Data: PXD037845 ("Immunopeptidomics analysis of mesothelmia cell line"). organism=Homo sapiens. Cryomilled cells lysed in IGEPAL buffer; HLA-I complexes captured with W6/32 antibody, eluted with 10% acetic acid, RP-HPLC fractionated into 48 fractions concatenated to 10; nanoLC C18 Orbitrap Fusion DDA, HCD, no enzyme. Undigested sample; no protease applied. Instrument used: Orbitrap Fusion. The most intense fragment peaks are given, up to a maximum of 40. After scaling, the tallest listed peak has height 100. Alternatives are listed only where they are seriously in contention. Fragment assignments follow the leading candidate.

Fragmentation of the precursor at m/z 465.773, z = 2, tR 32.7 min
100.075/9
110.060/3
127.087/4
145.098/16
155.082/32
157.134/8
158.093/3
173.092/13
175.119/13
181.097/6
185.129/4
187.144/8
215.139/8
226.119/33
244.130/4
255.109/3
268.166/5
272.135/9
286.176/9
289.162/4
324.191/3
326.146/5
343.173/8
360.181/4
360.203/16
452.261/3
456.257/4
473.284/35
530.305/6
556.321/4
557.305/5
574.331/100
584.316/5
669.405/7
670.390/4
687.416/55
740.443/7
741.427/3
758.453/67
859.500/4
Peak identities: 145.098 = a2+; 155.082 = b2-H2O+; 157.134 = AL-CO internal; 158.093 = y1-NH3+; 173.092 = b2+; 175.119 = y1+; 185.129 = AL internal; 187.144 = LT-CO internal; 215.139 = LT internal; 226.119 = b3-H2O+; 244.130 = b3+; 268.166 = TAL-H2O internal; 272.135 = y2-NH3+; 286.176 = TAL internal; 289.162 = y2+; 343.173 = y3-NH3+; 360.203 = y3+; 456.257 = y4-NH3+; 473.284 = y4+; 556.321 = y5-H2O+; 557.305 = y5-NH3+; 574.331 = y5+; 669.405 = y6-H2O+; 670.390 = y6-NH3+; 687.416 = y6+; 740.443 = y7-H2O+; 741.427 = y7-NH3+; 758.453 = y7+; 859.500 = y8+
Likeliest peptide: ATALTLANR
P(correct): 99%
Calculated mass: 929.5294 Da
Bonds covered: 8 of 8
From protein: Leucine-rich repeat neuronal protein 4 (LRRN4, Q8WUT4)
Protein positions: 56-64
Protein's organism: Homo sapiens
Observed mass: 929.531 Da